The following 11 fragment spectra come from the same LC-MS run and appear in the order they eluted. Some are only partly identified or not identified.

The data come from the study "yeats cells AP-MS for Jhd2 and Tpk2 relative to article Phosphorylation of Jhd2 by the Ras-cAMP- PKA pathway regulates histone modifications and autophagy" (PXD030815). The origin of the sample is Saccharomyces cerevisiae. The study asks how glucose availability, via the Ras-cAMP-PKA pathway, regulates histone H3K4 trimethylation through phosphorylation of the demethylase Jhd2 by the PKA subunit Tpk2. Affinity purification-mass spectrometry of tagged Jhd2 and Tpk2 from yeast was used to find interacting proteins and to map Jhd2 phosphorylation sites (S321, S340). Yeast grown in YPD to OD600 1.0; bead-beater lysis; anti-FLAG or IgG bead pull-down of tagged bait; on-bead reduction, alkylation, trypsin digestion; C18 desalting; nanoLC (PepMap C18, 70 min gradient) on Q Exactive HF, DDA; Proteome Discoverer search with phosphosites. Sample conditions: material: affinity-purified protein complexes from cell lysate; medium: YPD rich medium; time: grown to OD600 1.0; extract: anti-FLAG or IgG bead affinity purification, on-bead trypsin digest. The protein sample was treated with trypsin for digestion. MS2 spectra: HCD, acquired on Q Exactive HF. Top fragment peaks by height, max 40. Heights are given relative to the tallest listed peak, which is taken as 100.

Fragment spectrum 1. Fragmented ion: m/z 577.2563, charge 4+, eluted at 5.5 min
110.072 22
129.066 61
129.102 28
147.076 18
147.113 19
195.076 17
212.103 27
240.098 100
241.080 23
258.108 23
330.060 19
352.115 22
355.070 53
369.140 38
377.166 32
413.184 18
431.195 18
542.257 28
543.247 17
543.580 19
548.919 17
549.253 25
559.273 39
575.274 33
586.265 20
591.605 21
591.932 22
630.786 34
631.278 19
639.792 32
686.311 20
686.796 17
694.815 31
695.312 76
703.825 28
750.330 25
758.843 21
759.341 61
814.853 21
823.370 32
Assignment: EQEEQQQQEGH[Carbamidomethyl]NNKEEHK
Match confidence: very low
Other contenders: EQEEQQQQEGHNNK[Carbamidomethyl]EEHK, very low
Same sequence; the site is what is uncertain.
Ion assignments for the leading candidate:
ion	m/z
b2-H2O	240.10
y11-NH3++	695.31
y12-NH3++	759.34
b3-H2O	369.14
y10-H2O++	630.79
y9++	575.27
y13-NH3++	823.37
y10++	639.79
y11-H2O++	694.82
y1-H2O	129.10
y4	542.26
y11++	703.83
b2-NH3	241.08
b2	258.11
H immonium	110.07
y12-H2O++	758.84
y10-NH3++	631.28
y1	147.11

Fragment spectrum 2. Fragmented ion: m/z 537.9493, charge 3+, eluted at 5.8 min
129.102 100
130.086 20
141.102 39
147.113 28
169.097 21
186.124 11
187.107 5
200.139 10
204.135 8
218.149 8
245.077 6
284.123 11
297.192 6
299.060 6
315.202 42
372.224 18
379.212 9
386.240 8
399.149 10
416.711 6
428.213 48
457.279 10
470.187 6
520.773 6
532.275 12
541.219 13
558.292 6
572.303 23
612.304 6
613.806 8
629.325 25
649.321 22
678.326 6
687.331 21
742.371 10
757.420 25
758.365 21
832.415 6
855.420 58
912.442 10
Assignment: KKDE[Carbamidomethyl]AKPADDAAPAK
Match confidence: low
Other contenders: [Carbamidomethyl]-KKDEAKPADDAAPAK, very low
Same sequence; the site is what is uncertain.
Ion assignments for the leading candidate:
ion	m/z
b2++	129.10
y9	855.42
y9++	428.21
y3	315.20
PA-CO internal	141.10
y1	147.11
b6	757.42
b5	629.33
y6	572.30
b12++	649.32
y8	758.37
y7	687.33
PA internal	169.10
y1-NH3	130.09
b3	372.22
parent-NH3+++	532.28
PAD internal	284.12
y5	457.28
PADD internal	399.15
y14++	742.37
y2-H2O	200.14
b6++	379.21
b11++	613.81
y4	386.24
y2	218.15
y13++	678.33
b5-NH3	612.30
y3-H2O	297.19
b9++	520.77
b4	558.29
PADDA internal	470.19

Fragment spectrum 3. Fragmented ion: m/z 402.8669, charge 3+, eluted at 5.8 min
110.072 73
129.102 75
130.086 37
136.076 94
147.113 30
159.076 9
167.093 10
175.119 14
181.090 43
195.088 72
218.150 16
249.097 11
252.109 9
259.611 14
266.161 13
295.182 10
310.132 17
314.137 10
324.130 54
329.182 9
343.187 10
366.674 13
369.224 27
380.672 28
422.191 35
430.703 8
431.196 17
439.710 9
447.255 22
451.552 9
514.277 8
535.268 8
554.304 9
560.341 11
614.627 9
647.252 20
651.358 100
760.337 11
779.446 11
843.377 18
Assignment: HGHE[Carbamidomethyl]ELTQAK
Match confidence: low
Other contenders: HGH[Carbamidomethyl]EELTQAK, very low; HGHEE[Carbamidomethyl]LTQAK, very low
Same sequence; the site is what is uncertain.
Ion assignments for the leading candidate:
ion	m/z
y1-H2O	129.10
H immonium	110.07
b2	195.09
b5++	324.13
y1-NH3	130.09
b7-H2O++	422.19
y1	147.11
b6++	380.67
y4	447.26
b5	647.25
b7-H2O	843.38
b7++	431.20
y2	218.15
b4++	259.61
b6	760.34
y5	560.34
b3-H2O	314.14
a2	167.09
y3-NH3	329.18
y9++	535.27

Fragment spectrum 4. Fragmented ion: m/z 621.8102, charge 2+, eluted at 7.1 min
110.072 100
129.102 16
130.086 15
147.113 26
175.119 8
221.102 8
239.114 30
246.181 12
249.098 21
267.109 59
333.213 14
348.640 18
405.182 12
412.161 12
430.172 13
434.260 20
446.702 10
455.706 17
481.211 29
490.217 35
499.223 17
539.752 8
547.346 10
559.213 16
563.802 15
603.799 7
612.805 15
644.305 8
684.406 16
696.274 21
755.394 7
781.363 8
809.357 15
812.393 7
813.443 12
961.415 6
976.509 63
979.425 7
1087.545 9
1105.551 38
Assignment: HEYEHLTSVK
Match confidence: very high
Other contenders: none
Modifications: none; Monoisotopic mass: 1241.6041 Da; Precursor mass error: +1.4 ppm; Bond coverage: 9 of 9; Species: Saccharomyces cerevisiae
Ion assignments:
ion	m/z
H immonium	110.07
y8	976.51
b2	267.11
y9	1105.55
b8-H2O++	490.22
a2	239.11
y1	147.11
b5	696.27
b2-H2O	249.10
y4	434.26
b5++	348.64
b7++	455.71
b8++	499.22
y1-H2O	129.10
b4	559.21
y6	684.41
b6	809.36
parent-H2O++	612.81
y1-NH3	130.09
y3	333.21
b3	430.17
y7	813.44
b6++	405.18
b3-H2O	412.16
y2	246.18
b7-H2O++	446.70
y5	547.35
y9-H2O	1087.55
a6	781.36
b9-H2O++	539.75
b8-H2O	979.43

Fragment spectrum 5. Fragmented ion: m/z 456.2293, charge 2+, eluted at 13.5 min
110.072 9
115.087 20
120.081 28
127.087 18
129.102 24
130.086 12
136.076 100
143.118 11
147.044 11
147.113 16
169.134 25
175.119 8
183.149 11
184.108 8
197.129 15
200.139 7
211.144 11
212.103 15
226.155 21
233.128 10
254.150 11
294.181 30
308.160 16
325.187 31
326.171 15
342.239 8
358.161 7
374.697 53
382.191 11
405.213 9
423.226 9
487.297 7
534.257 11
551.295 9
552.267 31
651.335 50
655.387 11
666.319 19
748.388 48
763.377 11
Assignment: YPVEEFK
Match confidence: very high
Other contenders: none
Modifications: none; Monoisotopic mass: 910.4436 Da; Precursor mass error: +0.5 ppm; Bond coverage: 6 of 6; Species: Saccharomyces cerevisiae
Ion assignments:
ion	m/z
Y immonium	136.08
y6++	374.70
y5	651.34
y6	748.39
y4	552.27
y2	294.18
F immonium	120.08
PV-CO internal	169.13
y1-H2O	129.10
y1	147.11
PV internal	197.13
y5++	326.17
y1-NH3	130.09
y4-H2O	534.26
a2	233.13
y3-H2O	405.21
y3	423.23
VEE internal	358.16

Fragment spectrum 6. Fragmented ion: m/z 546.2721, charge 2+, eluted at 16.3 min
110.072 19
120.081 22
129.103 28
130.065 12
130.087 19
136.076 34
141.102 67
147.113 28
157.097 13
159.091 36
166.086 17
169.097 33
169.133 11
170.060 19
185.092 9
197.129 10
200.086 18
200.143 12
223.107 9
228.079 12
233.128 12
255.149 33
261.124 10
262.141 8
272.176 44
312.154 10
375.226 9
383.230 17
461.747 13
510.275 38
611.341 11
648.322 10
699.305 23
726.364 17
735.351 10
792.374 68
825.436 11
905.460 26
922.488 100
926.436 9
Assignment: WLGSSGEIDK
Match confidence: very high
Other contenders: none
Modifications: none; Monoisotopic mass: 1090.5295 Da; Precursor mass error: +0.1 ppm; Bond coverage: 7 of 9; Species: Saccharomyces cerevisiae
Ion assignments:
ion	m/z
y8	792.37
a2	272.18
W immonium	159.09
y1-H2O	129.10
y1	147.11
y9	905.46
b7-H2O	699.31
y1-NH3	130.09
y6	648.32
y7	735.35
y3	375.23
y2	262.14

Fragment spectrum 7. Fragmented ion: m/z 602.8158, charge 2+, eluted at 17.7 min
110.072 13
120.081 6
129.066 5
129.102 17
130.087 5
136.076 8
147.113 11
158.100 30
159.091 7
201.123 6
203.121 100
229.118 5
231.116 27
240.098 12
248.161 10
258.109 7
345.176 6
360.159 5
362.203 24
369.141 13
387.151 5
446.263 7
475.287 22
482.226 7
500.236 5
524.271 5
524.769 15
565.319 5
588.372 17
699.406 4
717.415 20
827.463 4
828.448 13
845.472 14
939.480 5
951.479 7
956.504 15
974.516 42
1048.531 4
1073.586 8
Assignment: MVEQELLNTK
Match confidence: very high
Other contenders: none
Modifications: none; Monoisotopic mass: 1203.6169 Da; Precursor mass error: +0.1 ppm; Bond coverage: 9 of 9; Species: Saccharomyces cerevisiae
Ion assignments:
ion	m/z
a2	203.12
y8	974.52
b2	231.12
y3	362.20
y4	475.29
y6	717.42
y1-H2O	129.10
y5	588.37
y8-H2O	956.50
y7	845.47
EQE-H2O internal	369.14
y7-NH3	828.45
EQ-H2O internal	240.10
y1	147.11
y2	248.16
y9	1073.59
EQ internal	258.11
y3-NH3	345.18
VE-CO internal	201.12
EQE internal	387.15
b3	360.16
VE internal	229.12
EQEL internal	500.24
y1-NH3	130.09
y6-H2O	699.41
y7-H2O	827.46

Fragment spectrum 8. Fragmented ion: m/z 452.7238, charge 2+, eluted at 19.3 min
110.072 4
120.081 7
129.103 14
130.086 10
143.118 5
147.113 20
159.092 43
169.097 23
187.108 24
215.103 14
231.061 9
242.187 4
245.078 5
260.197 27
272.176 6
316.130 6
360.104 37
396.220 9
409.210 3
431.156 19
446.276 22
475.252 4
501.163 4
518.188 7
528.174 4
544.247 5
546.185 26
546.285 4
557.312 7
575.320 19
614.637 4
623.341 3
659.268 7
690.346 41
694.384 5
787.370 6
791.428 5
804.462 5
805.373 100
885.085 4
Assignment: VDDEWLK
Match confidence: very high
Other contenders: none
Modifications: none; Monoisotopic mass: 903.4338 Da; Precursor mass error: -0.8 ppm; Bond coverage: 6 of 6; Species: Saccharomyces cerevisiae
Ion assignments:
ion	m/z
y6	805.37
W immonium	159.09
y5	690.35
DDE internal	360.10
y2	260.20
DDEW internal	546.19
a2	187.11
y3	446.28
y1	147.11
DEW internal	431.16
y4	575.32
b2	215.10
y1-H2O	129.10
y1-NH3	130.09
DD internal	231.06
y4-H2O	557.31
EW internal	316.13
y6-H2O	787.37
DE internal	245.08
y2-H2O	242.19

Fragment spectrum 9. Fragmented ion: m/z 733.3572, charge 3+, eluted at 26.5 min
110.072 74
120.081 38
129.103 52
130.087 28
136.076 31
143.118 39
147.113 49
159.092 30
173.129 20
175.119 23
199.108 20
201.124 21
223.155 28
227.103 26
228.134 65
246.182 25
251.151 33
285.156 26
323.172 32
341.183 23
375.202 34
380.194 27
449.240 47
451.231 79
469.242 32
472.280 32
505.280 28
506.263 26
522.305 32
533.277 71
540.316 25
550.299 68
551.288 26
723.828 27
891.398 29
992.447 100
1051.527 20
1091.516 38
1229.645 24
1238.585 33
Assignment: none found

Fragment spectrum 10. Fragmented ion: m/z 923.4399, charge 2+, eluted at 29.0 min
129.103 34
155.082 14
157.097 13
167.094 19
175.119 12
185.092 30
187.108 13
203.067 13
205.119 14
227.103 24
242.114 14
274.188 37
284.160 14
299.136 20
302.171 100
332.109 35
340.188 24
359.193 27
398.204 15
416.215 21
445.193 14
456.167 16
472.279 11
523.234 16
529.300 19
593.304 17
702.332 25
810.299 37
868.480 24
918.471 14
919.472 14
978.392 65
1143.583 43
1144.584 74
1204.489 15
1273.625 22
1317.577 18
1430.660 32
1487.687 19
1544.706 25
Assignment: SDELKEPQ[Deamidated]PLDFGDVR
Match confidence: moderate
Other contenders: SDELKEPQPLDFGDVR selected as M+1, very low
Deamidation and a 13C precursor both add about 1 Da.
Species: Saccharomyces cerevisiae
Ion assignments for the leading candidate:
ion	m/z
y2	274.19
b3	332.11
b6	702.33
Q[Deamidated]PL internal	340.19
y5	593.30
y8 isotope	919.47
y8	918.47
b4	445.19
b2	203.07
y1	175.12

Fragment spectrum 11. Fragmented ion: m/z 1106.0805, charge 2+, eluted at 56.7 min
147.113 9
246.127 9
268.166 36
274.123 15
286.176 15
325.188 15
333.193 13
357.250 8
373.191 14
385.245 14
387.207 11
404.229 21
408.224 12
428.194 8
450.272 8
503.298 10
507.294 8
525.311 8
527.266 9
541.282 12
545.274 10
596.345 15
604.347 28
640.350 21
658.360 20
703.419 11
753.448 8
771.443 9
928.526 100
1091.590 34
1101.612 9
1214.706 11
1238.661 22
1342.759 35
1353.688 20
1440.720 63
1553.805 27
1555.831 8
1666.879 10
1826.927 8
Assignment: QDINANNVGALEELTLDILR
Match confidence: low
Other contenders: none
Ion assignments:
ion	m/z
y12	1342.76
y10	1214.71
y9	1101.61